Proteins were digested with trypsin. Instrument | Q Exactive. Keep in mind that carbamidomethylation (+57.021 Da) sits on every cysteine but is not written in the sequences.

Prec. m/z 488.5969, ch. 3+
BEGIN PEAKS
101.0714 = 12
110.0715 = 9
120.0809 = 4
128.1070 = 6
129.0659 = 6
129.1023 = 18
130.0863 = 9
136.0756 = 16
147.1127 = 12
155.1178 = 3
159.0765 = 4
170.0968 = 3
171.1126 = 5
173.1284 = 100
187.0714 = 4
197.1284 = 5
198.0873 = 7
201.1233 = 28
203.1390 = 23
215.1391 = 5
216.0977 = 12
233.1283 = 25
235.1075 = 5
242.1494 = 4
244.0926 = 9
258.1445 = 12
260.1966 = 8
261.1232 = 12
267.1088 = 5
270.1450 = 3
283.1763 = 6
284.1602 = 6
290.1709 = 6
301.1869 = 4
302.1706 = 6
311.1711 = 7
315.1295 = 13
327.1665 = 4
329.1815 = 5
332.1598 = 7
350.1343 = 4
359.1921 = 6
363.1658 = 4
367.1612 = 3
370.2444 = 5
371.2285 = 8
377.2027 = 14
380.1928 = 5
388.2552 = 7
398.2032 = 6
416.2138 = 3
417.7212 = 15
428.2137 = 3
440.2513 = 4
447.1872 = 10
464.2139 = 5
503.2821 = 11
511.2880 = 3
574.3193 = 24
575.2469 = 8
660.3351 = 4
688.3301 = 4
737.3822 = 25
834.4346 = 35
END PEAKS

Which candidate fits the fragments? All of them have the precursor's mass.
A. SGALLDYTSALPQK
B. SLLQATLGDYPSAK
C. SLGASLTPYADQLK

C. b and y ions matched in the spectrum: 3 for A, 2 for B and 12 for C.

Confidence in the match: firm
Annotated peaks: 173.1284 is a2 | 834.4346 is y7 | 201.1233 is b2 | 737.3822 is y6 | 233.1283 is PY-CO internal | 574.3193 is y5 | 129.1023 is y1-H2O | 136.0756 is Y immonium | 417.7212 is y7 2+ | 315.1295 is ADQ internal | 216.0977 is GAS internal | 147.1127 is y1 | 261.1232 is PY internal | 101.0714 is Q immonium | 258.1445 is b3 | 503.2821 is y4 | 447.1872 is PYAD internal | 130.0863 is y1-NH3 | 244.0926 is DQ internal | 371.2285 is y3-NH3 | 260.1966 is y2 | 575.2469 is PYADQ internal | 198.0873 is GAS-H2O internal | 388.2552 is y3 | 311.1711 is b4-H2O | 332.1598 is PYA internal | 129.0659 is GA internal | 284.1602 is SLT-H2O internal | 398.2032 is b5-H2O | 302.1706 is SLT internal | 171.1126 is LG internal | 215.1391 is LT internal | 370.2444 is y3-H2O | 235.1075 is YA internal | 329.1815 is b4 | 197.1284 is LT-H2O internal | 301.1869 is a4 | 350.1343 is YAD internal | 159.0765 is AS internal | 688.3301 is PYADQL internal | 187.0714 is AD internal | 242.1494 is QL internal | 416.2138 is b5 | 428.2137 is ADQL internal | 511.2880 is b6-H2O